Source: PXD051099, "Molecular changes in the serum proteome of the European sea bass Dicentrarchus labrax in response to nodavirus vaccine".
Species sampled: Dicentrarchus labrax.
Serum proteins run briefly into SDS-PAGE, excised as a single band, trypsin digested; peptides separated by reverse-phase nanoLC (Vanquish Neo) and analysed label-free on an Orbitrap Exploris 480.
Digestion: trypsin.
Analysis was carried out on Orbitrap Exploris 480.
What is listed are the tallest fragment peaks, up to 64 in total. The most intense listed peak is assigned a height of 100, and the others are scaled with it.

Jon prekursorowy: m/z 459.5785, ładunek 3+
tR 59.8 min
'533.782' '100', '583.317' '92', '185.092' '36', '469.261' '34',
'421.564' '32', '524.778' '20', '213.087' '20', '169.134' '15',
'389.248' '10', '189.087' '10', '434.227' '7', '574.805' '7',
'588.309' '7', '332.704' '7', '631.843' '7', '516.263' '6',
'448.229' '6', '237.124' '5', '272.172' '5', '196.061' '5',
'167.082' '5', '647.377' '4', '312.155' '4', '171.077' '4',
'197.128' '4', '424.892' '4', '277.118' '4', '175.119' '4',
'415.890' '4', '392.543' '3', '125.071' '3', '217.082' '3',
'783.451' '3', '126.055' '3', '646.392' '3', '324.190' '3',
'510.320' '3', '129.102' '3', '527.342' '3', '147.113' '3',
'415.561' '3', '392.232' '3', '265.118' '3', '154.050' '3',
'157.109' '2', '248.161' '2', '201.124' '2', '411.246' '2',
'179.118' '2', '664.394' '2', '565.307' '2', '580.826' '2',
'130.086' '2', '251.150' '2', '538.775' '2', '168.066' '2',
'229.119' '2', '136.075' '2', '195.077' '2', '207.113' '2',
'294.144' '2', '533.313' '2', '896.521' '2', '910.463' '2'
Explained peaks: 129.102 y1-H2O, 130.086 y1-NH3, 136.075 imm. Y, 147.113 y1, 189.087 a2, 217.082 b2, 248.161 y2, 392.232 y6 2+, 533.313 y4, 580.826 y9 2+, 646.392 y5, 783.451 y6
Candidates, best first:
- SETYLHLVWTK, 90%
PTMs: none
Formula: C65H97N15O18
Theoretical neutral mass: 1375.7136 Da
Mass error: +0.1 ppm
Explained intensity: 7%
Backbone bonds with an ion: 6 of 10
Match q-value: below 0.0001
Protein match: Ig-like domain-containing protein (LOC127359606, A0A8P4FVP1)
Neutral mass: 1375.714 Da